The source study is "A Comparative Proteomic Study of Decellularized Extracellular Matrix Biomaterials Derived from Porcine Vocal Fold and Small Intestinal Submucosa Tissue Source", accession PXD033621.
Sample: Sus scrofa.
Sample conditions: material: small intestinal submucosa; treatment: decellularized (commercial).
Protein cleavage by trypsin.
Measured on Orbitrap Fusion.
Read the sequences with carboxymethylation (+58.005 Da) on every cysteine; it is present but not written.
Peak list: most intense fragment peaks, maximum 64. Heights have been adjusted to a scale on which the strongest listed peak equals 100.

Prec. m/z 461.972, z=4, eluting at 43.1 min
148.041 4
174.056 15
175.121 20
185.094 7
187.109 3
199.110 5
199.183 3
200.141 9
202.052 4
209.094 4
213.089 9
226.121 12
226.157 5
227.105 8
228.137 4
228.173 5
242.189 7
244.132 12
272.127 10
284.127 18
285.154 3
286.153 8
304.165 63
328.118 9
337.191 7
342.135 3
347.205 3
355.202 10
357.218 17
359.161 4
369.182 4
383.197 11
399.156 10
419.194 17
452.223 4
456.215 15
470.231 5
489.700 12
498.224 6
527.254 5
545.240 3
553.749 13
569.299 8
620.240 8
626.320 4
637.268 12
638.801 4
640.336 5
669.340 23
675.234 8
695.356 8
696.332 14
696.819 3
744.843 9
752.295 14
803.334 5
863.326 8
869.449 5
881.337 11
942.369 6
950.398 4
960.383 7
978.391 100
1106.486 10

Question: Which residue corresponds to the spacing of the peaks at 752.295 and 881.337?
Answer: The step is 129.042; glutamate (E) has residue mass 129.043 and matches it.

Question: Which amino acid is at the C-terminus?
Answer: It is arginine (R).

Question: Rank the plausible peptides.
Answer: IKDPDAVKPEDW[Dioxidation]DER
Confidence: 0.90
Other contenders: none found

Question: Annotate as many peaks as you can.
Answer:
175.121 y1
185.094 internal DP-CO
199.110 internal PE-CO
209.094 internal PE-H2O
213.089 internal DP
226.157 internal KP
227.105 internal PE
228.173 internal VK
242.189 b2
244.132 internal KD
284.127 internal PDA
285.154 b5++
286.153 y2-H2O
304.165 y2
328.118 internal DPD
337.191 internal KPE-H2O
342.135 internal PED
355.202 internal KPE
357.218 b3
383.197 internal PDAV
399.156 internal DPDA
419.194 y3
456.215 internal KDPD
470.231 internal KPED
489.700 y7++
553.749 y8++
569.299 b5
620.240 y4-NH3
637.268 y4
638.801 y10++
640.336 b6
675.234 internal PEDW[Dioxidation]D
744.843 y12++
752.295 y5
863.326 y6-H2O
881.337 y6
960.383 y7-H2O
978.391 y7
1106.486 y8

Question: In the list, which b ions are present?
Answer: b2, b3, b5 and b6.

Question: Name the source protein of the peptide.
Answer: Calreticulin (CALR, P28491), residues 208 to 222.

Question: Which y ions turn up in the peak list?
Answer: y1, y2, y3, y4, y5, y6, y7, y8, y10 and y12.

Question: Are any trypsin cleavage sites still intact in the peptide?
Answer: 1 missed: after K2.